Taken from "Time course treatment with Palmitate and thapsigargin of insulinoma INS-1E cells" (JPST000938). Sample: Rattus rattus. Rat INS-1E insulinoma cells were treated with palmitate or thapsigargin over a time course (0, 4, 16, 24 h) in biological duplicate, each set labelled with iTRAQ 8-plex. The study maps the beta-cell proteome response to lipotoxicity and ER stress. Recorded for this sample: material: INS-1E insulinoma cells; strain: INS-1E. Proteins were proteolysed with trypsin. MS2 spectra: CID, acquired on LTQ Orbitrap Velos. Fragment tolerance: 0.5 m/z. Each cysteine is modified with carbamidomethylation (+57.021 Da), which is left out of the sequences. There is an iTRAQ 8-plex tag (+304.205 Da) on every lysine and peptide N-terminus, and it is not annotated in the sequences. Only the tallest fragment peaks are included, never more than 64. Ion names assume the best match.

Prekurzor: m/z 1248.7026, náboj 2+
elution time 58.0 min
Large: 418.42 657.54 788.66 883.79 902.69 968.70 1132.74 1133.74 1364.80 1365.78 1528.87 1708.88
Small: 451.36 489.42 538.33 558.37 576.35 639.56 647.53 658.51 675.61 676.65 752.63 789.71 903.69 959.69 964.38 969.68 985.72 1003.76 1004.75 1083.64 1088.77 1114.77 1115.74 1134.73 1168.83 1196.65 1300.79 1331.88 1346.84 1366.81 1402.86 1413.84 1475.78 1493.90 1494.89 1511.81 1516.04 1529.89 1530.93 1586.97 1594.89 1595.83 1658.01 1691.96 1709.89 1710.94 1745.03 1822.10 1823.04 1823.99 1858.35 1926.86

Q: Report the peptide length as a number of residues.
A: It contains 18 residues.

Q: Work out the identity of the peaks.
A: 451.36 = y1 | 538.33 = y2 | 639.56 = y3 | 752.63 = y4 | 968.70 = y6 | 1083.64 = y7 | 1196.65 = y8 | 1364.80 = y10 | 1493.90 = y11 | 1594.89 = y12 | 1708.88 = y13 | 1822.10 = y14 | 418.42 = b1 | 489.42 = b2 | 576.35 = b3 | 675.61 = b4 | 788.66 = b5 | 902.69 = b6 | 1003.76 = b7 | 1132.74 = b8 | 1300.79 = b10 | 1413.84 = b11 | 1528.87 = b12 | 1745.03 = b14 | 1346.84 = y10-H2O | 1475.78 = y11-H2O | 1691.96 = y13-NH3 | 558.37 = b3-H2O | 657.54 = b4-H2O | 985.72 = b7-H2O | 1114.77 = b8-H2O | 1511.81 = b12-NH3 | 647.53 = a4 | 676.65 = b4 M+1 | 789.71 = b5 M+1 | 903.69 = b6 M+1 | 969.68 = y6 M+1 | 1133.74 = b8 M+1 | 1365.78 = y10 M+1 | 1494.89 = y11 M+1 | 1529.89 = b12 M+1 | 1595.83 = y12 M+1 | 1709.89 = y13 M+1 | 1823.04 = y14 M+1

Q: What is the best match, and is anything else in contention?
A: LASVLNTEPALDSELTSK
Posterior probability: 99%

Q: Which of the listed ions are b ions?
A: b1, b2, b3, b4, b5, b6, b7, b8, b10, b11, b12 and b14.

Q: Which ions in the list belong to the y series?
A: y1, y2, y3, y4, y6, y7, y8, y10, y11, y12, y13 and y14.

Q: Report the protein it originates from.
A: Dipeptidyl peptidase 3 (Dpp3, O55096, Rattus norvegicus), residues 216 to 233; the same sequence is also encoded elsewhere (other genes: 2).

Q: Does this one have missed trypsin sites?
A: There are none.